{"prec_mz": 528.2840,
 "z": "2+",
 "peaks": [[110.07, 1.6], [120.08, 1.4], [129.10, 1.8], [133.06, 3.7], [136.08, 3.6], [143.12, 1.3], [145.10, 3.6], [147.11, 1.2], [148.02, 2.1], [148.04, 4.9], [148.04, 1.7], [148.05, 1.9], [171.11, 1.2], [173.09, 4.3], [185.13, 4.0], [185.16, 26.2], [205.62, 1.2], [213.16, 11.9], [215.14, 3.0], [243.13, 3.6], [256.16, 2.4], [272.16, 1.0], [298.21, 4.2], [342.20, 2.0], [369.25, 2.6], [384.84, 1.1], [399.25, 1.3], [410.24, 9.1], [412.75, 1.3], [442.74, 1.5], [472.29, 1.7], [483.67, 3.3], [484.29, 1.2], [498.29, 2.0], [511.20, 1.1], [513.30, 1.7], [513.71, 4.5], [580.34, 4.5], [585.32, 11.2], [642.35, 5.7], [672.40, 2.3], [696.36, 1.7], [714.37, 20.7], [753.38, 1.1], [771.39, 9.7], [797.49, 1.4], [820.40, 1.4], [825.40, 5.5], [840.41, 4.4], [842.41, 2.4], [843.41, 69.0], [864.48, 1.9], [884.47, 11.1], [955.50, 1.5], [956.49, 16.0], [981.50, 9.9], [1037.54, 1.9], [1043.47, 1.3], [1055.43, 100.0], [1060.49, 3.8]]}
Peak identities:
| m/z | ion |
|---|---|
| 185.13 | y_1 |
| 256.16 | y_2 |
| 369.25 | y_3 |
| 498.29 | y_4 |
| 585.32 | y_5 |
| 714.37 | y_6 |
| 843.41 | y_7 |
| 956.49 | y_8 |
| 213.16 | b_2 |
| 342.20 | b_3 |
| 696.36 | y_6-H2O |
| 825.40 | y_7-H2O |
| 185.16 | a_2 |
| 215.14 | internal LE-CO |
| 243.13 | internal LE |
Candidate peptides:
- VLEESELAR[Label:13C(6)15N(4)], 99%
Calculated monoisotopic mass: 1054.5534 Da | Precursor error: +0.0 ppm | Share of listed intensity explained: 44% | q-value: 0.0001

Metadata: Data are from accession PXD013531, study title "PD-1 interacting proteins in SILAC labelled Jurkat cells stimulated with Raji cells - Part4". Origin (species): Homo sapiens. Experimental condition: strain: Jurkat T cells with heavy-labelled Raji B cells; material: PD-1-OST affinity-purified complexes from cell lysate; extract: Strep-Tactin affinity purification. The protease here was trypsin. Instrument = Orbitrap Fusion Lumos. Where isotope peaks gave a fragment's charge, it was converted to its singly charged m/z.